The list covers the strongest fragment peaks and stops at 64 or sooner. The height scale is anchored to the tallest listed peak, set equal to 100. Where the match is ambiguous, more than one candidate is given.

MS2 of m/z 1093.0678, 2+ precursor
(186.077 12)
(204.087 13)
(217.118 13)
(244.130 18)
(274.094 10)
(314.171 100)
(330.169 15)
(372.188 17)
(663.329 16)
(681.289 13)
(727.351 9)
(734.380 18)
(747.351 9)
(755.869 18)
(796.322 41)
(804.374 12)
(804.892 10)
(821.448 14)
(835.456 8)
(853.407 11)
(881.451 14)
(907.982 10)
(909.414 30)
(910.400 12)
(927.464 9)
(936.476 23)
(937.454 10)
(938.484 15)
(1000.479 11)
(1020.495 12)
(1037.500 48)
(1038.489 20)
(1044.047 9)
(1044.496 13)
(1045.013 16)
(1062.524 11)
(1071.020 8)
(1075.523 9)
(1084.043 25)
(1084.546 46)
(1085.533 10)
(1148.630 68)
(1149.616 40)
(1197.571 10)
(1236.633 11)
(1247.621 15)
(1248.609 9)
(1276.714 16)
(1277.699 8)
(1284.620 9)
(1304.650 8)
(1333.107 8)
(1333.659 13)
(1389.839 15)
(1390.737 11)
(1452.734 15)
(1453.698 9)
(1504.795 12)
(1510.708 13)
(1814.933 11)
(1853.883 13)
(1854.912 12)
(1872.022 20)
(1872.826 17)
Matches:
1) SVNQDHDLKPLGPKSGPTPPT | 90%
Mods: none | Elemental formula: C95H153N27O32 | Precursor error: +1.6 ppm | Explained intensity: 45% | Bond coverage: 9 of 20 | Protein: FYN-binding protein 1 (FYB1, O15117)
What each peak is:
m/z 217.118: y2
m/z 314.171: y3
m/z 938.484: y10
m/z 1148.630: y12
m/z 1276.714: y13
m/z 821.448: y16^2+
m/z 681.289: b6
m/z 796.322: b7
m/z 909.414: b8
m/z 1037.500: b9
m/z 1247.621: b11
m/z 1304.650: b12
m/z 936.476: b18^2+
m/z 1854.912: b18-17
m/z 927.464: b18-18^2+
m/z 1084.043: prec-18^2+
m/z 1084.546: prec-17^2+

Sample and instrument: In terms of species, the sample is from Homo sapiens. Sample details: material: blood serum; clinical group: healthy; extract: endogenous peptides (below 10 kDa ultrafiltrate, C18 desalted). The spectra come from peptides that were not subjected to protease digestion. Acquired on Q Exactive HF.